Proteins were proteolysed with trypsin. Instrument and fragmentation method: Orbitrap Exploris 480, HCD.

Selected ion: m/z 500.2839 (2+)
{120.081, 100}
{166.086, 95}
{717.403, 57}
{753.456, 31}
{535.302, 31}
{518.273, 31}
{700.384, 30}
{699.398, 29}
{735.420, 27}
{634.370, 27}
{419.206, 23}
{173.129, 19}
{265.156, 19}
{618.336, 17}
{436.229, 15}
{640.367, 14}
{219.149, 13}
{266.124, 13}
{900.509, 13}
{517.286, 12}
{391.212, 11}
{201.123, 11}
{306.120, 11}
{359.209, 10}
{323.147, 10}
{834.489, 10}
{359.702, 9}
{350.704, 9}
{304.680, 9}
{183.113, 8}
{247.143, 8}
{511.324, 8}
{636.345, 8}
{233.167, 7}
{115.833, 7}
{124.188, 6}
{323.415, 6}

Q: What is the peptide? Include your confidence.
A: QHGIVVTVF
How sure: firm, 99%

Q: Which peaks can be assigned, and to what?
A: 166.09 y1, 265.16 y2, 266.12 b2, 323.15 b3, 436.23 b4, 535.30 b5, 634.37 b6, 735.42 b7, 834.49 b8, 247.14 y2-18, 306.12 b3-17, 419.21 b4-17, 517.29 b5-18, 518.27 b5-17, 717.40 b7-18, 359.21 b7-18^2, 359.70 b7-17^2, 173.13 internal-VT-28, 183.11 internal-VT-18, 201.12 internal-VT, 120.08 immonium F

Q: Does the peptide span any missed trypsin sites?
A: Zero.

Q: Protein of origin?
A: Vitellogenin domain-containing protein (RvY_01091-1, A0A1D1UL60, Ramazzottius varieornatus), residues 3107 to 3115.